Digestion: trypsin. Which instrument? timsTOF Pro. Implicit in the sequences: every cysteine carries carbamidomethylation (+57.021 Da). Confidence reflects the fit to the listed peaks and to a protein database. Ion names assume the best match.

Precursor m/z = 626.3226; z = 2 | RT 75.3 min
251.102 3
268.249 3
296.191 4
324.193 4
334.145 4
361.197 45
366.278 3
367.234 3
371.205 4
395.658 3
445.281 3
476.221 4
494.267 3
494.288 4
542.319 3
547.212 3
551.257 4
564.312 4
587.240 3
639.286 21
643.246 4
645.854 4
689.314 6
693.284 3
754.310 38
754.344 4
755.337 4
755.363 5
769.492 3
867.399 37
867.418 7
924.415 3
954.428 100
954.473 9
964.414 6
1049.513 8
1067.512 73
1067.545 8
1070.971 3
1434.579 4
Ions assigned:
361.20: y2+ +WR
476.22: y3+ +D
639.29: y4+ +Y
754.31: y5+ +D
867.40: y6+ +L
954.43: y7+ +S
1067.51: y8+ +L
367.23: b4-H2O+
Potential peptides:
1. AILSLDYDWR | 99%
Formula: C58H86N14O17
Bond coverage: 7 of 9
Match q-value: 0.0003
Stretches of unproven order: A1-I2, W9-R10